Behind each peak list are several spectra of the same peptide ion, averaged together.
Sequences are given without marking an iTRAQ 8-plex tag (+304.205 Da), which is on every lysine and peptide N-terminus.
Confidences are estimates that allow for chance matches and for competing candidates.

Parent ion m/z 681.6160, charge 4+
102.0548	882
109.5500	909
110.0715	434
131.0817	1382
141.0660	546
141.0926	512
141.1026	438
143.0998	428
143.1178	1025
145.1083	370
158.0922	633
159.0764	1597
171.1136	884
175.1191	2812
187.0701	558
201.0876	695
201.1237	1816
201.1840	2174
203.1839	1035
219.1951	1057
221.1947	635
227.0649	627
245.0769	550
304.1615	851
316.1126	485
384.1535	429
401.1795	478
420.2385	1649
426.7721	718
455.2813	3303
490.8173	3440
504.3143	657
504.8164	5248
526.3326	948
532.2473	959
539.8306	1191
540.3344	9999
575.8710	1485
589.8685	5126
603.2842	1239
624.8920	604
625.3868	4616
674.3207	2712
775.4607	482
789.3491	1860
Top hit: DKGVAVAVASAEDIDAANNER
Chance of being right: 99%
Modified residues: only the fixed ones
Elemental formula: C100[13C]14H191N33[15N]2O41
Intensity explained: 73%
Bond coverage: 13 of 20
Source protein: Presequence protease 1, chloroplastic/mitochondrial (PREP1, Q9LJL3)
Residues: 1050-1070
Organism: Arabidopsis thaliana
Matched peaks:
  102.05 immonium E
  131.08 int AS-CO
  141.07 int AS-H2O
  143.12 int VA-CO
  158.09 y1-NH3
  159.08 int AS
  171.11 int VA
  175.12 y1
  187.07 int DA
  201.09 int AE
  227.06 int ED-H2O
  245.08 int ED
  304.16 y2
  316.11 int AED
  401.18 y3-NH3
  420.24 b1
  426.77 b2++
  455.28 b3++
  504.82 b4++
  532.25 y4
  540.33 b5++
  589.87 b6++
  603.28 y5
  625.39 b7++
  674.32 y6
  789.35 y7

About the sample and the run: Source species: Arabidopsis thaliana. MS2 fragmentation method: HCD.